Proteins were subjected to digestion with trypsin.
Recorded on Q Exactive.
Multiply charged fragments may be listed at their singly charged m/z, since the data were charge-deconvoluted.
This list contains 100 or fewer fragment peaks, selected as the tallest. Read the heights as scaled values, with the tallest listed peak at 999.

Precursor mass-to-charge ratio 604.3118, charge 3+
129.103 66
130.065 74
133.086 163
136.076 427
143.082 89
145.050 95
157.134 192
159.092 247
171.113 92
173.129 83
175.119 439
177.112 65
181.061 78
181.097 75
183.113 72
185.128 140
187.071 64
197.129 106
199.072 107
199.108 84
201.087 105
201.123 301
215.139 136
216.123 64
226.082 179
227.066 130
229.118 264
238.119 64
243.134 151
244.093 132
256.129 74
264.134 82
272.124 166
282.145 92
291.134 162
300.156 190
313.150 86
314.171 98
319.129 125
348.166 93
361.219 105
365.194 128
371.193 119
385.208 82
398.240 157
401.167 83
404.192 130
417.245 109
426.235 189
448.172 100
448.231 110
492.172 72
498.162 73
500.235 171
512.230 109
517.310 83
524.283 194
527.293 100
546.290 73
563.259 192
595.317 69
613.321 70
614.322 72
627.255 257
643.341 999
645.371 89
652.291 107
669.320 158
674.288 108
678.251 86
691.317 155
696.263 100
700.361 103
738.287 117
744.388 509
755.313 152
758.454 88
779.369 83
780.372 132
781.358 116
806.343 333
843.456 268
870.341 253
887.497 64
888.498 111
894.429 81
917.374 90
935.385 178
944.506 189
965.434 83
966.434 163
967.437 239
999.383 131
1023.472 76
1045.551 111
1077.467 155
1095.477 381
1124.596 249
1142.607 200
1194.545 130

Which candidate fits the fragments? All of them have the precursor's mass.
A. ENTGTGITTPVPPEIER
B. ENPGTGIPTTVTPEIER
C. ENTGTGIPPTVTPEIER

B - ENPGTGIPTTVTPEIER. b and y ions matched in the spectrum: 5 for A, 11 for B and 8 for C.

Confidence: 0.99
Peak labels: {"175.119": "y1", "226.082": "b2-H2O", "227.066": "b2-NH3", "238.119": "int PGT-H2O", "244.093": "b2", "256.129": "int PGT", "282.145": "int PTT-H2O", "300.156": "int PTT", "313.150": "a3", "417.245": "y3", "426.235": "int PGTGI", "546.290": "y4", "643.341": "y5", "652.291": "b7-NH3", "669.320": "b7", "744.388": "y6", "843.456": "y7", "944.506": "y8", "1045.551": "y9", "1124.596": "y10-H2O", "1142.607": "y10"}